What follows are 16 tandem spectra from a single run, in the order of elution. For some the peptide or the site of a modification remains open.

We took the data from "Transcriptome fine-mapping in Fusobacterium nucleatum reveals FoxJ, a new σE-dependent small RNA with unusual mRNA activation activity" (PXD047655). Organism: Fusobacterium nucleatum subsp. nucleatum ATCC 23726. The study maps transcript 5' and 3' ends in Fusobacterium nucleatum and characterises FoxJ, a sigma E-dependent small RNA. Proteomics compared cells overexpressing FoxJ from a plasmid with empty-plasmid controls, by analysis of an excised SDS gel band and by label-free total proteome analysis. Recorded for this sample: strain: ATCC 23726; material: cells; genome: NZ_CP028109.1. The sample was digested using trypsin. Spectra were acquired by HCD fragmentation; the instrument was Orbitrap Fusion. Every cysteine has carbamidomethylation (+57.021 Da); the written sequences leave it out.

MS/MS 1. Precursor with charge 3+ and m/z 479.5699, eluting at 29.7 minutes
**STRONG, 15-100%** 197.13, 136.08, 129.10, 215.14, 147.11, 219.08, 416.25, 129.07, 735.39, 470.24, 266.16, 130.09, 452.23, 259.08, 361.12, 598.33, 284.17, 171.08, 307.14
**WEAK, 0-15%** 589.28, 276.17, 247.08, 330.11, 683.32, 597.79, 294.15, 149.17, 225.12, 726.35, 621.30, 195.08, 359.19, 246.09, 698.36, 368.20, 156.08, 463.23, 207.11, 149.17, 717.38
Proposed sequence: EIDMNVHKGEHK
Match probability: 99%
Runners-up: nothing close
Modifications: none | Matched intensity: 43% | Source protein: glutamate formimidoyltransferase (ftcD, D5RBK0) | Precursor neutral mass: 1435.688 Da
Annotation:
| m/z | ion |
|---|---|
| 129.10 | y1-H2O |
| 130.09 | y1-NH3 |
| 147.11 | y1 |
| 207.11 | y3^2+ |
| 215.14 | a2 |
| 225.12 | b2-H2O |
| 266.16 | y2-H2O |
| 284.17 | y2 |
| 359.19 | y6-H2O^2+ |
| 361.12 | internal DMN |
| 368.20 | y6^2+ |
| 452.23 | y4-H2O |
| 470.24 | y4 |
| 597.79 | y10^2+ |
| 598.33 | y5 |
| 717.38 | y6-H2O |
| 735.39 | y6 |

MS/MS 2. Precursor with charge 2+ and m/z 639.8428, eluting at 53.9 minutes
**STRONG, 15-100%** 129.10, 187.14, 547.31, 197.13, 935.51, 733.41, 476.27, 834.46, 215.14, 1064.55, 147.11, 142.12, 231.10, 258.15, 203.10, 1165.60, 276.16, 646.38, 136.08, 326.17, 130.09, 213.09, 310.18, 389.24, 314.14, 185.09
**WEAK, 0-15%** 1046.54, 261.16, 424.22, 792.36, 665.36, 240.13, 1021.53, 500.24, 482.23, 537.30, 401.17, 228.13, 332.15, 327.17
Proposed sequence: ITETTSVASIEK
Match probability: 90%
Runners-up: nothing close
Modifications: none | Matched intensity: 82% | Precursor neutral mass: 1277.671 Da
Annotation:
| m/z | ion |
|---|---|
| 129.10 | y1-H2O |
| 130.09 | y1-NH3 |
| 147.11 | y1 |
| 185.09 | internal TT-H2O |
| 187.14 | a2 |
| 197.13 | b2-H2O |
| 203.10 | internal TT |
| 213.09 | internal TE-H2O |
| 215.14 | b2 |
| 231.10 | internal TE |
| 258.15 | y2-H2O |
| 276.16 | y2 |
| 314.14 | internal TET-H2O |
| 326.17 | b3-H2O |
| 332.15 | internal TET |
| 389.24 | y3 |
| 476.27 | y4 |
| 547.31 | y5 |
| 646.38 | y6 |
| 733.41 | y7 |
| 834.46 | y8 |
| 935.51 | y9 |
| 1046.54 | y10-H2O |
| 1064.55 | y10 |
| 1165.60 | y11 |

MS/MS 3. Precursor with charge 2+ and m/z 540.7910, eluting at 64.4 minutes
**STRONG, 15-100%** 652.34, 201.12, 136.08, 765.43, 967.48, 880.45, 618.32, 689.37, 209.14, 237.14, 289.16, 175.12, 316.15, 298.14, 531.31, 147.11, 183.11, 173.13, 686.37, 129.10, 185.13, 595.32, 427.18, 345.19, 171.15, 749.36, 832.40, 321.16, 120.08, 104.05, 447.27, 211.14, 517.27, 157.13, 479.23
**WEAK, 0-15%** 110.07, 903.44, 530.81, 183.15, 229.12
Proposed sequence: LSDLGSGIYR
Match probability: 99%
Runners-up: nothing close
Modifications: none | Matched intensity: 52% | Source protein: Alpha-1,4 glucan phosphorylase (glgP, D5RDL7) | Precursor neutral mass: 1079.567 Da
Annotation:
| m/z | ion |
|---|---|
| 136.08 | imm Y |
| 173.13 | a2 |
| 175.12 | y1 |
| 183.11 | b2-H2O |
| 201.12 | b2 |
| 229.12 | internal DL |
| 289.16 | y5-H2O^2+ |
| 298.14 | b3-H2O |
| 316.15 | b3 |
| 321.16 | y2-NH3 |
| 595.32 | y5 |
| 652.34 | y6 |
| 765.43 | y7 |
| 880.45 | y8 |
| 967.48 | y9 |

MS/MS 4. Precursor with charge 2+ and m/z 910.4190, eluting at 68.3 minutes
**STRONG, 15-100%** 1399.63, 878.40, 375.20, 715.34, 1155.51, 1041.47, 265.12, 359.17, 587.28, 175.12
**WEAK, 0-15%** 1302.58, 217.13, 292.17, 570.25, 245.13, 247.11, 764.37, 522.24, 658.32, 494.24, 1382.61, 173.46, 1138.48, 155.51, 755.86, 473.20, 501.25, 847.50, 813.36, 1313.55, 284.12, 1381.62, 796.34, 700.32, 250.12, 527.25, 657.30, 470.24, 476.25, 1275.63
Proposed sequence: EYKPFNYYGAPDAER
Match probability: 99%
Runners-up: nothing close
Modifications: none | Matched intensity: 90% | Precursor neutral mass: 1818.823 Da
Annotation:
| m/z | ion |
|---|---|
| 175.12 | y1 |
| 217.13 | internal PF-CO |
| 245.13 | internal PF |
| 265.12 | a2 |
| 284.12 | internal APD |
| 292.17 | internal YK |
| 359.17 | internal PFN |
| 375.20 | y3 |
| 473.20 | y4-NH3 |
| 522.24 | internal PFNY |
| 570.25 | y5-NH3 |
| 587.28 | y5 |
| 658.32 | y6 |
| 700.32 | y12^2+ |
| 715.34 | y7 |
| 755.86 | y13-NH3^2+ |
| 764.37 | y13^2+ |
| 878.40 | y8 |
| 1041.47 | y9 |
| 1138.48 | y10-NH3 |
| 1155.51 | y10 |
| 1302.58 | y11 |
| 1381.62 | y12-H2O |
| 1382.61 | y12-NH3 |
| 1399.63 | y12 |

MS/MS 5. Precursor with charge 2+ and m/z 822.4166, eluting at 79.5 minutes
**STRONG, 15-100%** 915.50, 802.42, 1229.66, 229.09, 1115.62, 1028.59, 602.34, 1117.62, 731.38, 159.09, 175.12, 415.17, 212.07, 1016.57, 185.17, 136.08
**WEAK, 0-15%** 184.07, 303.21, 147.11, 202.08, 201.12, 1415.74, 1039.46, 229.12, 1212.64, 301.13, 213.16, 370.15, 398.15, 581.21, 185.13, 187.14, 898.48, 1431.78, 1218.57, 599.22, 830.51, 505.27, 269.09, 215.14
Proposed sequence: NNWNSILAEANNKR
Match probability: 99%
Runners-up: nothing close
Modifications: none | Matched intensity: 75% | Source protein: DNA polymerase III subunit gamma/tau (dnaX, D5RCU7) | Precursor neutral mass: 1642.819 Da
Annotation:
| m/z | ion |
|---|---|
| 159.09 | imm W |
| 175.12 | y1 |
| 184.07 | internal NS-H2O |
| 185.13 | internal LA |
| 201.12 | internal SI |
| 202.08 | internal NS |
| 212.07 | b2-NH3 |
| 229.09 | b2 |
| 301.13 | internal NW |
| 303.21 | y2 |
| 398.15 | b3-NH3 |
| 415.17 | b3 |
| 599.22 | b5-NH3 |
| 602.34 | y5 |
| 731.38 | y6 |
| 802.42 | y7 |
| 898.48 | y8-NH3 |
| 915.50 | y8 |
| 1028.59 | y9 |
| 1115.62 | y10 |
| 1212.64 | y11-NH3 |
| 1229.66 | y11 |
| 1415.74 | y12 |

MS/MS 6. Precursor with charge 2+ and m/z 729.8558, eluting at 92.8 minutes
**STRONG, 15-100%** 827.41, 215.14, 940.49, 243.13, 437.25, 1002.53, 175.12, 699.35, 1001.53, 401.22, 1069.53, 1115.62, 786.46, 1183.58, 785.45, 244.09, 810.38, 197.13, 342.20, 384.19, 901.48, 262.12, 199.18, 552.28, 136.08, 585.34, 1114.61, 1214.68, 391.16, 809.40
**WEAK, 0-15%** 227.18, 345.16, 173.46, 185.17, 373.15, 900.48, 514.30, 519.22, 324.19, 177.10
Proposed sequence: AGFNEIQFDYVR
Match probability: 99%
Runners-up: nothing close
Modifications: none | Matched intensity: 60% | Source protein: DUF4015 domain-containing protein (HMPREF0397_1175, D5RD90) | Precursor neutral mass: 1457.697 Da
Annotation:
| m/z | ion |
|---|---|
| 136.08 | imm Y |
| 175.12 | y1 |
| 215.14 | internal EI-CO |
| 243.13 | internal EI |
| 244.09 | internal NE |
| 262.12 | internal FN |
| 373.15 | b4-NH3 |
| 391.16 | internal FNE |
| 437.25 | y3 |
| 519.22 | b5 |
| 552.28 | y4 |
| 699.35 | y5 |
| 809.40 | y6-H2O |
| 810.38 | y6-NH3 |
| 827.41 | y6 |
| 940.49 | y7 |
| 1069.53 | y8 |
| 1183.58 | y9 |

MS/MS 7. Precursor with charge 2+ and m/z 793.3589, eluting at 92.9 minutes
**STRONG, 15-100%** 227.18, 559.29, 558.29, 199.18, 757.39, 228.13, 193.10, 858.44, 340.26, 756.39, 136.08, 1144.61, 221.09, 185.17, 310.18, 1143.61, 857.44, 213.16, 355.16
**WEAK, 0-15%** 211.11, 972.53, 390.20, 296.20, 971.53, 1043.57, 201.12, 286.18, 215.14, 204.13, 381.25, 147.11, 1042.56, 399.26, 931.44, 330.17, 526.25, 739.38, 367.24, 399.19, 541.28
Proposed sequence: GYASFEYELSEYK
Match probability: 90%
Runners-up: nothing close
Modifications: none | Matched intensity: 14% | Source protein: Elongation factor 4 (lepA, Q8RFD1) | Precursor neutral mass: 1584.703 Da
Annotation:
| m/z | ion |
|---|---|
| 136.08 | imm Y |
| 147.11 | y1 |
| 193.10 | a2 |
| 221.09 | b2 |
| 310.18 | y2 |
| 526.25 | y4 |
| 931.44 | y7 |

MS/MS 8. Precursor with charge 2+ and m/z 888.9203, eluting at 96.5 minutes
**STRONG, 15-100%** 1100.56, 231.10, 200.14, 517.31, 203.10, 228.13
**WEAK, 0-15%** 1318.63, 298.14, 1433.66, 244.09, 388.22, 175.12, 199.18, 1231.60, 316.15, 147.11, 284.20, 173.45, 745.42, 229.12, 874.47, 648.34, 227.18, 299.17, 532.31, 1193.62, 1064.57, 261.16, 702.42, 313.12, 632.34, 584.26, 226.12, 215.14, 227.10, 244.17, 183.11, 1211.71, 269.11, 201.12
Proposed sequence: TEIDSMPEELDQLTR
Match probability: 99%
Runners-up: nothing close
Modifications: none | Matched intensity: 64% | Source protein: Chaperone protein ClpB (clpB, Q8RHQ8) | Precursor neutral mass: 1775.826 Da
Annotation:
| m/z | ion |
|---|---|
| 175.12 | y1 |
| 201.12 | internal ID-CO |
| 203.10 | a2 |
| 215.14 | internal LT |
| 227.10 | internal PE |
| 229.12 | internal ID |
| 231.10 | b2 |
| 244.09 | internal DQ |
| 298.14 | internal IDS-H2O |
| 316.15 | internal IDS |
| 517.31 | y4 |
| 584.26 | internal PEELD |
| 632.34 | y5 |
| 745.42 | y6 |
| 874.47 | y7 |
| 1100.56 | y9 |
| 1231.60 | y10 |
| 1318.63 | y11 |
| 1433.66 | y12 |
Likely also present: NIANGIEGSAFGISNLAK (2+), giving y1 147.11, b2 228.13, b3 299.17, y5 532.31, y7 702.42, y11 1064.57, y12 1193.62

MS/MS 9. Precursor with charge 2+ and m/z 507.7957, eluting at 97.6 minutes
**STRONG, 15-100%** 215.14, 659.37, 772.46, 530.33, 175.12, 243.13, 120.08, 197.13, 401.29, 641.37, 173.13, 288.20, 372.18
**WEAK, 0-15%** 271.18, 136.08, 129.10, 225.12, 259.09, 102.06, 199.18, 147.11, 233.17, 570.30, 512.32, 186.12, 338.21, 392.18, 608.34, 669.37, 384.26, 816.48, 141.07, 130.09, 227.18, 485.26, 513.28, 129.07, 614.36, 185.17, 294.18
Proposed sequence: ELLEELIR
Match probability: 99%
Runners-up: nothing close
Modifications: none | Matched intensity: 74% | Source protein: Ethanolamine utilization protein EutQ (eutQ, D5RF27) | Precursor neutral mass: 1013.577 Da
Annotation:
| m/z | ion |
|---|---|
| 102.06 | a1 |
| 175.12 | y1 |
| 199.18 | internal LL-CO |
| 215.14 | a2 |
| 225.12 | b2-H2O |
| 227.18 | internal LL |
| 243.13 | b2 |
| 259.09 | internal EE |
| 271.18 | y2-NH3 |
| 288.20 | y2 |
| 338.21 | b3-H2O |
| 372.18 | internal LEE |
| 384.26 | y3-NH3 |
| 401.29 | y3 |
| 485.26 | b4 |
| 512.32 | y4-H2O |
| 530.33 | y4 |
| 641.37 | y5-H2O |
| 659.37 | y5 |
| 772.46 | y6 |

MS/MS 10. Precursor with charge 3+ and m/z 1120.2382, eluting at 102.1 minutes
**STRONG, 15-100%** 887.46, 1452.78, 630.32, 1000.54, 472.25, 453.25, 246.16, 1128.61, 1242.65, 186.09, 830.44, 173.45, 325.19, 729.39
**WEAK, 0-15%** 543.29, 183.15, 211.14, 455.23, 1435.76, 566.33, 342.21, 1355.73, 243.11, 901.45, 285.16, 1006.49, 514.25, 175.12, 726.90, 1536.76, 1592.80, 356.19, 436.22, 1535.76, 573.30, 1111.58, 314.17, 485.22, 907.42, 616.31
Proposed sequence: ANVSMLDGIKVENYGSEVPLNQIGTVSAPEAR
Match probability: 99%
Runners-up: nothing close
Modifications: none | Matched intensity: 88% | Source protein: Ribosome-recycling factor (frr, Q8R5Z9) | Precursor neutral mass: 3357.693 Da
Annotation:
| m/z | ion |
|---|---|
| 175.12 | y1 |
| 183.15 | internal PL-CO |
| 186.09 | b2 |
| 211.14 | internal PL |
| 243.11 | internal NQ |
| 246.16 | y2 |
| 285.16 | b3 |
| 325.19 | internal PLN |
| 356.19 | y7-H2O^2+ |
| 453.25 | internal PLNQ |
| 455.23 | y4-NH3 |
| 472.25 | y4 |
| 485.22 | b5-H2O |
| 543.29 | y5 |
| 566.33 | internal PLNQI |
| 616.31 | b6 |
| 630.32 | y6 |
| 726.90 | y14^2+ |
| 729.39 | y7 |
| 830.44 | y8 |
| 887.46 | y9 |
| 901.45 | b9 |
| 1000.54 | y10 |
| 1111.58 | b11-NH3 |
| 1128.61 | b11 |
| 1242.65 | y12 |
| 1355.73 | y13 |
| 1435.76 | y14-NH3 |
| 1452.78 | y14 |
| 1592.80 | b31^2+ |

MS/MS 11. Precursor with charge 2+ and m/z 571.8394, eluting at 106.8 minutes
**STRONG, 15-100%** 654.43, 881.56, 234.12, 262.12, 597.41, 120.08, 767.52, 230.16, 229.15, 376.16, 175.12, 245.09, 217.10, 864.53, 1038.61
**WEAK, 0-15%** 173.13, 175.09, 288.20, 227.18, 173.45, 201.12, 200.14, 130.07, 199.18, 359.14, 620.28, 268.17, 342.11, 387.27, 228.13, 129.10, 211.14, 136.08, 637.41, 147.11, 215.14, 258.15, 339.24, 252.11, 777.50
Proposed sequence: NFNLGPLVIR
Match probability: 99%
Runners-up: nothing close
Modifications: none | Matched intensity: 70% | Source protein: 1-deoxy-D-xylulose-5-phosphate synthase (dxs, Q8R639) | Precursor neutral mass: 1141.664 Da
Annotation:
| m/z | ion |
|---|---|
| 120.08 | imm F |
| 175.12 | y1 |
| 200.14 | internal NL-CO |
| 211.14 | internal PL |
| 228.13 | internal NL |
| 234.12 | a2 |
| 245.09 | b2-NH3 |
| 262.12 | b2 |
| 268.17 | internal LGP |
| 288.20 | y2 |
| 359.14 | b3-NH3 |
| 376.16 | b3 |
| 387.27 | y3 |
| 597.41 | y5 |
| 637.41 | y6-NH3 |
| 654.43 | y6 |
| 767.52 | y7 |
| 864.53 | y8-NH3 |
| 881.56 | y8 |

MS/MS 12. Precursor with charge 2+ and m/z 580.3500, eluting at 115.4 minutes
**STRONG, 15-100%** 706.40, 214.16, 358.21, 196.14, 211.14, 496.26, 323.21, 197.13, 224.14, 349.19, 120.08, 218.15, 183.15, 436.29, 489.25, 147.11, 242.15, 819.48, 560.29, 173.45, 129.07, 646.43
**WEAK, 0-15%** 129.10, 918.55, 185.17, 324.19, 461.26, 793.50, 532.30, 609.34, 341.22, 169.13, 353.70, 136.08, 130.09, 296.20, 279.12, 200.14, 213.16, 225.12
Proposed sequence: QIVIPLFMAK
Match probability: 99%
Runners-up: nothing close
Modifications: none | Matched intensity: 81% | Source protein: Uncharacterized protein (HMPREF0397_1607, D5REH2) | Precursor neutral mass: 1158.685 Da
Annotation:
| m/z | ion |
|---|---|
| 120.08 | imm F |
| 129.10 | y1-H2O |
| 130.09 | y1-NH3 |
| 147.11 | y1 |
| 183.15 | internal IP-CO |
| 185.17 | internal IV-CO |
| 200.14 | y2-H2O |
| 211.14 | internal IP |
| 213.16 | internal IV |
| 214.16 | a2 |
| 218.15 | y2 |
| 224.14 | b2-H2O |
| 225.12 | b2-NH3 |
| 242.15 | b2 |
| 279.12 | internal FM |
| 323.21 | b3-H2O |
| 324.19 | b3-NH3 |
| 341.22 | b3 |
| 349.19 | y3 |
| 353.70 | y6^2+ |
| 358.21 | internal PLF |
| 436.29 | b4-H2O |
| 489.25 | internal PLFM |
| 496.26 | y4 |
| 560.29 | internal PLFMA |
| 609.34 | y5 |
| 646.43 | b6-H2O |
| 706.40 | y6 |
| 793.50 | b7-H2O |
| 819.48 | y7 |
| 918.55 | y8 |

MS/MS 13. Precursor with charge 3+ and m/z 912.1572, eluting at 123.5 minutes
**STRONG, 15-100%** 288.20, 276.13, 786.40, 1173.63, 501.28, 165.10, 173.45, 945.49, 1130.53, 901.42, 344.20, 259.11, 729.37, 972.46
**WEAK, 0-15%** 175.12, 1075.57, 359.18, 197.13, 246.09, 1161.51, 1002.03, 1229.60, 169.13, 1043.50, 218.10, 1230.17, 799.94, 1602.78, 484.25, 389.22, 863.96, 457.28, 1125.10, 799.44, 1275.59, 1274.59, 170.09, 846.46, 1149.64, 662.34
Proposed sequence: FQLPVFLYESTATAPNRVSLPDIR
Match probability: 90%
Runners-up: nothing close
Modifications: none | Matched intensity: 56% | Source protein: glutamate formimidoyltransferase (ftcD, D5RBK0) | Precursor neutral mass: 2733.450 Da
Annotation:
| m/z | ion |
|---|---|
| 169.13 | internal PV-CO |
| 175.12 | y1 |
| 197.13 | internal PV |
| 259.11 | b2-NH3 |
| 276.13 | b2 |
| 288.20 | y2 |
| 344.20 | internal PVF |
| 389.22 | b3 |
| 457.28 | internal LPVF |
| 799.44 | y15^2+ |
| 799.94 | y15^2+ 13C |
| 863.96 | y16^2+ |
| 945.49 | y17^2+ |
| 1002.03 | y18^2+ |
| 1075.57 | y19^2+ |
| 1125.10 | y20^2+ |
| 1149.64 | y10-NH3 |
| 1173.63 | y21^2+ |
| 1230.17 | y22^2+ |

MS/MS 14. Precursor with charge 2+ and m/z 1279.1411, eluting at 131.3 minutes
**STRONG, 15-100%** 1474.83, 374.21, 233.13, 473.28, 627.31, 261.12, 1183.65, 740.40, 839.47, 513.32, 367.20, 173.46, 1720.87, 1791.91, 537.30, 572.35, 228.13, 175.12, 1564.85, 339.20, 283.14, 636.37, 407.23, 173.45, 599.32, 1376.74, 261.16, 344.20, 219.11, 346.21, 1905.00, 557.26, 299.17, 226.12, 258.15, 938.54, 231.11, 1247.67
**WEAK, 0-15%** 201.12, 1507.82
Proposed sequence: (-17.03)-QILSLLHTTSPSYPLMASLDCAR
Match probability: 60%
Runners-up: nothing close
Precursor neutral mass: 2556.268 Da
Annotation:
| m/z | ion |
|---|---|
| 175.12 | y1 |
| 407.23 | b4-H2O |

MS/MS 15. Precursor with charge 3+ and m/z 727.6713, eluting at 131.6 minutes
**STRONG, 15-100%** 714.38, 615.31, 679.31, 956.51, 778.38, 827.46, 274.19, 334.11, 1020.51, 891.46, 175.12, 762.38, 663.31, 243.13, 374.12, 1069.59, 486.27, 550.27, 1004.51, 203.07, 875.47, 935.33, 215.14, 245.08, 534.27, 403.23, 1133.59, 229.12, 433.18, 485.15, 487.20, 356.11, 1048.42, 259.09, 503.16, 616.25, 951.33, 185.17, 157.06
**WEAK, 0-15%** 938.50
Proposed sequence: SDMVEDEELLELVEM(+15.99)EVR
Match probability: 99%
Runners-up: nothing close
Modifications: oxidation on M15 | Matched intensity: 82% | Source protein: Elongation factor Tu (tuf, Q8R603) | Precursor neutral mass: 2179.992 Da
Annotation:
| m/z | ion |
|---|---|
| 175.12 | y1 |
| 203.07 | b2 |
| 215.14 | internal EL-CO |
| 229.12 | internal VE |
| 243.13 | internal EL |
| 245.08 | internal ED |
| 259.09 | internal EE |
| 274.19 | y2 |
| 334.11 | b3 |
| 356.11 | internal EDE-H2O |
| 374.12 | internal EDE |
| 403.23 | y3 |
| 433.18 | b4 |
| 486.27 | y4-CH4SO |
| 487.20 | internal DEEL |
| 503.16 | internal EDEE |
| 550.27 | y4 |
| 615.31 | y5-CH4SO |
| 679.31 | y5 |
| 714.38 | y6-CH4SO |
| 778.38 | y6 |
| 827.46 | y7-CH4SO |
| 891.46 | y7 |
| 935.33 | b8 |
| 956.51 | y8-CH4SO |
| 1020.51 | y8 |
| 1048.42 | b9 |
| 1069.59 | y9-CH4SO |
| 1133.59 | y9 |

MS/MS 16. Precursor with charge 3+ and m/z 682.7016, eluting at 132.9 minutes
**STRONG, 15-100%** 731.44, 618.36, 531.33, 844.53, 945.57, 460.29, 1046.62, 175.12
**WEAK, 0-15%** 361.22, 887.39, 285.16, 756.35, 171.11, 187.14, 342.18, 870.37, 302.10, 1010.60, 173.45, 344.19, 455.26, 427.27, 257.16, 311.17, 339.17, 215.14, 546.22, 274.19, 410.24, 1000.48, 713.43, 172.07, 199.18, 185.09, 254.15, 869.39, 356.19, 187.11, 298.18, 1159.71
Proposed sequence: VANGIADDMLTTIISAVSVR
Match probability: 70%
Runners-up: VANGIADDMLTTILSAVSVR (prob. 25%)
Mass alone cannot separate the I and L versions.
Precursor neutral mass: 2045.083 Da
Annotation, assuming the first:
| m/z | ion |
|---|---|
| 171.11 | b2 |
| 172.07 | internal NG |
| 175.12 | y1 |
| 187.11 | internal VS |
| 187.14 | internal LT-CO |
| 215.14 | internal LT |
| 257.16 | a3 |
| 274.19 | y2 |
| 285.16 | b3 |
| 302.10 | internal ADD |
| 342.18 | b4 |
| 344.19 | y3-NH3 |
| 356.19 | internal ANGI |
| 361.22 | y3 |
| 427.27 | a5 |
| 455.26 | b5 |
| 460.29 | y4 |
| 531.33 | y5 |
| 618.36 | y6 |
| 713.43 | y7-H2O |
| 731.44 | y7 |
| 756.35 | b8 |
| 844.53 | y8 |
| 869.39 | b9-H2O |
| 870.37 | b9-NH3 |
| 887.39 | b9 |
| 945.57 | y9 |
| 1000.48 | b10 |
| 1046.62 | y10 |
| 1159.71 | y11 |